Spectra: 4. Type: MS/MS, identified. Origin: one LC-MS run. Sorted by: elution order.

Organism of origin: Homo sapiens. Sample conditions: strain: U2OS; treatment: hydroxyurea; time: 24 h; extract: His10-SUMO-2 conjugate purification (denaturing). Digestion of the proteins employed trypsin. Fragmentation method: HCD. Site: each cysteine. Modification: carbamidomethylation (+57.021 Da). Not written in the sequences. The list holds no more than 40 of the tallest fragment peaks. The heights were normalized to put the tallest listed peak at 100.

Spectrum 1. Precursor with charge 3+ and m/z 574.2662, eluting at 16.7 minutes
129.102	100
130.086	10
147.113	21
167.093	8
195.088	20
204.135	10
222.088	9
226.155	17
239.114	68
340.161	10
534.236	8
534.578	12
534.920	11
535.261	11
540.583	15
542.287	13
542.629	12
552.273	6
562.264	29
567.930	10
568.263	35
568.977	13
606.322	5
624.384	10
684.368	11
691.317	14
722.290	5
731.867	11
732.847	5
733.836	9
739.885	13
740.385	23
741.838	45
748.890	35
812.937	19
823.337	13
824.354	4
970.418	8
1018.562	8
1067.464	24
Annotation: y1 147.113, y2 204.135, y5 562.264, y6 722.290, y7 823.337, y8 970.418, y9 1067.464, y9^2 534.236, y12^2 691.317, y13^2 741.838, y14^3 540.583, b2 239.114, b3 340.161, y1-18 129.102, y1-17 130.086, prec-18^3 568.263, int(KP) 226.155
What it could be:
1. THTGEKPFTCPTCGK (secure)
Modified residues: only the fixed ones
Calculated monoisotopic mass: 1719.7709 Da
Precursor mass error: +3.4 ppm
Intensity explained: 61%
Source protein: Zinc finger protein 202 (ZNF202, O95125)
Observed mass: 1719.777 Da
Stretches of unproven order: G4-K6, P11-C13

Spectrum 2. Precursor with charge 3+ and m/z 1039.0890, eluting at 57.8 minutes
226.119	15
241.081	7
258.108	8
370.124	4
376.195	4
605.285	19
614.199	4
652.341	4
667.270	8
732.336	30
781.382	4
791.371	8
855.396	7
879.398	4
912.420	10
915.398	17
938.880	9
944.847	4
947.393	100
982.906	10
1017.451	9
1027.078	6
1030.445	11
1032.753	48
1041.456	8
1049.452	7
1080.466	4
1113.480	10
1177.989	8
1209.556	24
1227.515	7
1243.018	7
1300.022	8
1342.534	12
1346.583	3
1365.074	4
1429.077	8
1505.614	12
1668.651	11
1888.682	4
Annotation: y3 376.195, y5 652.341, y6 781.382, y7 912.420, y8 1041.456, y10 1209.556, y10^2 605.285, y14^2 855.396, y18^2 1113.480, y19^2 1177.989, y21^2 1300.022, y23^2 1429.077, b2 258.108, b2-17 241.081, b3-17 370.124, b5-17 614.199, b15-17 1888.682, b15-17^2 944.847, prec-18^3 1032.753
What it could be:
1. QEEEDEEEEEEEKDQPAEMEYLNSR at M+1 (probable)
Modified residues: none
Calculated monoisotopic mass: 3113.2415 Da
Intensity explained: 40%
Source protein: Transcription cofactor vestigial-like protein 3 (VGLL3, A8MV65)
Observed mass: 3114.245 Da (M+1 peak)
Stretches of unproven order: Q1-E2, D5-E6, E12-Q15, P16-A17, Y21-L22, N23-R25
Further peaks fit a co-eluting peptide: IAPQYYDM(ox)SNFPQCEAK (2+, m/z 1039.46): y6 732.336, y7 879.398, y10 1227.515, y11 1342.534

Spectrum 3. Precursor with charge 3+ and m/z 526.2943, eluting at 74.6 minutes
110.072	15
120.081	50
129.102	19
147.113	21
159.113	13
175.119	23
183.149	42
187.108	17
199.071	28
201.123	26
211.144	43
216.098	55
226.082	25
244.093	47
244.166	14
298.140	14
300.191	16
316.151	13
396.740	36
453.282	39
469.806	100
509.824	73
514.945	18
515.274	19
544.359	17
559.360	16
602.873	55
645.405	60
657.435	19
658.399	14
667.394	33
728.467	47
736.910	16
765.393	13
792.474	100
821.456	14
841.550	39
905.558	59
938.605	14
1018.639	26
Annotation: y1 175.119, y4 544.359, y5 645.405, y6 792.474, y6^2 396.740, y7 905.558, y7^2 453.282, y8 1018.639, y8^2 509.824, y9^2 559.360, y10^2 602.873, y11^2 667.394, b2 244.093, b2-18 226.082, a2 216.098, int(SV-28) 159.113, int(SV) 187.108, int(ESV-18) 298.140, int(SVL) 300.191, int(ESV) 316.151, imm F 120.081
What it could be:
1. NEESVLLFTQIKR (secure)
Modified residues: none
Calculated monoisotopic mass: 1575.8621 Da
Precursor mass error: -0.6 ppm
Intensity explained: 60%
Source protein: Centromere protein C (CENPC, Q03188)
Observed mass: 1575.861 Da
Stretches of unproven order: N1-E2, Q10-K12

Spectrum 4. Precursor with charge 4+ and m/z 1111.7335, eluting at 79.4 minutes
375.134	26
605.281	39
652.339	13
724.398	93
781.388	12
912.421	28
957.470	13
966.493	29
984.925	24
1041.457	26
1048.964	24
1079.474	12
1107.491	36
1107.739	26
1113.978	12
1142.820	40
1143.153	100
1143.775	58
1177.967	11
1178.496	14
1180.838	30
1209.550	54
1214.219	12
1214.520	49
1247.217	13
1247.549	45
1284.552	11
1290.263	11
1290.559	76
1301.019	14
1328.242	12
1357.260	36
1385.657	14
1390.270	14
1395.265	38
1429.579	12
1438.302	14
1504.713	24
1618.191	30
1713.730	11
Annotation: y5 652.339, y6 781.388, y7 912.421, y8 1041.457, y10 1209.550, y10^2 605.281, y16^2 984.925, y18^2 1113.978, y19^2 1178.496, y23^2 1429.579, y28^3 1143.153, y29^3 1180.838, y30^3 1214.520, y31^3 1247.549, y32^3 1290.559, y33^3 1328.242, y34^3 1357.260, y36^3 1438.302, b3 375.134, b27^2 1618.191, prec-17^4 1107.491, prec-17^4 isotope 1107.739
What it could be:
1. MQDSLEVTLPSKQEEEDEEEEEEEKDQ(deam)PAEMEYLNSR (probable)
2. MQDSLEVTLPSKQEEEDEEEEEEEKDQPAEMEYLNSR at M+1 (outside chance)
Modified residues: deamidation on Q27
Calculated monoisotopic mass: 4442.8901 Da
Precursor mass error: +3.3 ppm
Intensity explained: 62%
Source protein: Transcription cofactor vestigial-like protein 3 (VGLL3, A8MV65)
Observed mass: 4442.905 Da
Stretches of unproven order: Q2-D3, P10-E14, E15-E18, E22-Q27, P28-A29, Y33-R37